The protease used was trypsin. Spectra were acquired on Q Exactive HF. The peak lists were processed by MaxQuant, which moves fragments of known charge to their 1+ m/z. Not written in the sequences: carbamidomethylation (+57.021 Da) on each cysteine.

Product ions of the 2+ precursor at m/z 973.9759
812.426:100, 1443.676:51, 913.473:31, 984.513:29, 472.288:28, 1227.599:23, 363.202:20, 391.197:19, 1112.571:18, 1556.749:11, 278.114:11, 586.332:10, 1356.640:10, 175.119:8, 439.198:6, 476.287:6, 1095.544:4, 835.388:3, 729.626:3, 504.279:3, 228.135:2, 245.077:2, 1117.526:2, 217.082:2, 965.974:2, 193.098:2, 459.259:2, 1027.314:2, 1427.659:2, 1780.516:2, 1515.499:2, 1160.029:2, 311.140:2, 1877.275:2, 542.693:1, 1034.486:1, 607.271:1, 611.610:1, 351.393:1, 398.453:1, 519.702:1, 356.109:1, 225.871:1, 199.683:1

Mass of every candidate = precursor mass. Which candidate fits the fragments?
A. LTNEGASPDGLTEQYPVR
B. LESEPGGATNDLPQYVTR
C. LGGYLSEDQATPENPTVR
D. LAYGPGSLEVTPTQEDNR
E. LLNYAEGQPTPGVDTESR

C
Counting the matched b and y ions gives 1 for A, 1 for B, 16 for C, 1 for D and 6 for E.

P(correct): 99%
Assigned peaks:
175.119 → y1
217.082 → internal SE
228.135 → b3
245.077 → internal ED
278.114 → internal GGY
363.202 → a4
391.197 → b4
472.288 → y4
476.287 → a5
504.279 → b5
586.332 → y5
812.426 → y7
835.388 → b8
913.473 → y8
984.513 → y9
1034.486 → b10
1095.544 → y10-NH3
1112.571 → y10
1117.526 → b11-H2O
1227.599 → y11
1356.640 → y12
1443.676 → y13
1556.749 → y14